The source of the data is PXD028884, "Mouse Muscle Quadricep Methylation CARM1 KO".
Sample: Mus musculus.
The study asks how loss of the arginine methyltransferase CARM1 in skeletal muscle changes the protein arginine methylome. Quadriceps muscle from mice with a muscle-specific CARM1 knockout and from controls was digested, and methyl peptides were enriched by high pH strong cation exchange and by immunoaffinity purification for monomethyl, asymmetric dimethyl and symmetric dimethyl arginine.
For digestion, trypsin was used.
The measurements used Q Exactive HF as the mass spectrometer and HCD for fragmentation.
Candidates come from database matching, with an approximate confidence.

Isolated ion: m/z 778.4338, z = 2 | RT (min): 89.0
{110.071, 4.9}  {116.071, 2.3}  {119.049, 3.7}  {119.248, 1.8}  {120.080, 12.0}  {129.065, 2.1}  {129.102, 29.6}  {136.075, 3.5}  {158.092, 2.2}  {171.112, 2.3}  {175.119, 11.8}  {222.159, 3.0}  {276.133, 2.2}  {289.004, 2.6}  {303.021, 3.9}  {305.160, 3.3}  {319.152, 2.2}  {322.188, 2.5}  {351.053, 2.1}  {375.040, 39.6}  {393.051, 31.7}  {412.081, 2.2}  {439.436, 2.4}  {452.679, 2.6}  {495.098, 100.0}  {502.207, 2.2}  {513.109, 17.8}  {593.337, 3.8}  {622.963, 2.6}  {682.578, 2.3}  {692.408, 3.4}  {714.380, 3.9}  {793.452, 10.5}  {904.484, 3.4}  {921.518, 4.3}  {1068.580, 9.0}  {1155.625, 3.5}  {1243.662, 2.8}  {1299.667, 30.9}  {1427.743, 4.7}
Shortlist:
- KKGSSFQTVSALFR [firm]
Theoretical neutral mass: 1554.8518 Da; Precursor error: +0.8 ppm; Share of listed intensity explained: 29%; Bond coverage: 10 of 13; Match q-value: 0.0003; Measured neutral mass: 1554.853 Da; Residues the ladder does not order: G3-S4, S10-L12
Fragment annotation:
ion	m/z
y_12	1299.667
Imm-F	120.080
y_1	175.119
y_7	793.452
y_9	1068.580
y_13	1427.743
y_8	921.518
y_13^2	714.380
y_5	593.337
y_10	1155.625
y_8-NH3	904.484
y_6	692.408
y_2-NH3	305.160
y_2	322.188
y_1-NH3	158.092